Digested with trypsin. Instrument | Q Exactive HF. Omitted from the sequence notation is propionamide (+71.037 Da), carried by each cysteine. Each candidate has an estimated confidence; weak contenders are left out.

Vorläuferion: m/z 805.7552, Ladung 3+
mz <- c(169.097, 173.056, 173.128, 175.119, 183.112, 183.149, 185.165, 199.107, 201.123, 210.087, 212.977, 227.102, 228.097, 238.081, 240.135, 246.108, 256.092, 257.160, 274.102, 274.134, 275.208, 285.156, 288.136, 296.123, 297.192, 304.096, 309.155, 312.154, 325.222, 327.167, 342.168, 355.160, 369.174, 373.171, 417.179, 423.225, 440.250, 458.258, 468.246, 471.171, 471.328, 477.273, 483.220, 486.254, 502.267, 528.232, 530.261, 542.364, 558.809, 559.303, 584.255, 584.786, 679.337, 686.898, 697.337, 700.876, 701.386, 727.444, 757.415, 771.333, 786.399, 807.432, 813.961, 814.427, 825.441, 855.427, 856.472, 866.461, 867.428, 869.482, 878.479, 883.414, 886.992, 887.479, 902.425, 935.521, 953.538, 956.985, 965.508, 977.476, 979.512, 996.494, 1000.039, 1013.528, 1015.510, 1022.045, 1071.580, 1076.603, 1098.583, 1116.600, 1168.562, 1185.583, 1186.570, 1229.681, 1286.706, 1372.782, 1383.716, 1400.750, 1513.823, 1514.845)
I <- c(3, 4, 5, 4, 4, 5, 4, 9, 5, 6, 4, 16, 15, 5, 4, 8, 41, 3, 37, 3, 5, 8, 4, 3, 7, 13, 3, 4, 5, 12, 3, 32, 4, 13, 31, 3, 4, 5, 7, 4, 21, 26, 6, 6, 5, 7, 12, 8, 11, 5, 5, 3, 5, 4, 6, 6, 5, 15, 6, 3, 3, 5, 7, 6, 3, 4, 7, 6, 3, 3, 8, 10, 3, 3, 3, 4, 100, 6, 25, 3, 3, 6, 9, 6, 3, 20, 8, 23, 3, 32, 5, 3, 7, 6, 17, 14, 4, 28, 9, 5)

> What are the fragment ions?
275.208 y2 +KK, 471.328 y4 +PV, 542.364 y5 +A, 727.444 y7 +GQ, 953.538 y9 +PE, 477.273 y9 2+, 1116.600 y10 +Y, 558.809 y10 2+, 1229.681 y11 +L, 1286.706 y12 +G, 1400.750 y13 +N, 700.876 y13 2+, 1513.823 y14 +I, 757.415 y14 2+, 813.961 y15 2+ +L, 878.479 y16 2+ +E, 965.508 y17 2+ +C, 1022.045 y18 2+ +L, 1071.580 y19 2+ +V, 173.056 b2 +DG, 274.102 b3 +T, 373.171 b4 +V, 486.254 b5 +L, 902.425 b8 +CEL, 1015.510 b9 +I, 1186.570 b11 +NG, 935.521 y9-H2O, 1098.583 y10-H2O, 1383.716 y13-NH3, 869.482 y16-H2O 2+, 956.985 y17-NH3 2+, 1013.528 y18-NH3 2+, 256.092 b3-H2O, 355.160 b4-H2O, 468.246 b5-H2O, 771.333 b7-H2O, 1168.562 b11-H2O, 246.108 a3, 458.258 a5, 169.097 int. AP, 173.128 int. TV-CO, 183.112 int. TV-H2O, 199.107 int. PE-CO, 201.123 int. TV, 227.102 int. PE, 285.156 int. ING, 288.136 int. LC, 304.096 int. CE, 325.222 int. PVK, 417.179 int. LCE, 483.220 int. PEGQA, 530.261 int. LCEL

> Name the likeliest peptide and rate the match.
* DGTVLCELINGLYPEGQAPVKK [secure, 99%]

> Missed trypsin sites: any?
missed=1; after K21.

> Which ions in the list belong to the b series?
b2, b3, b4, b5, b8, b9 and b11.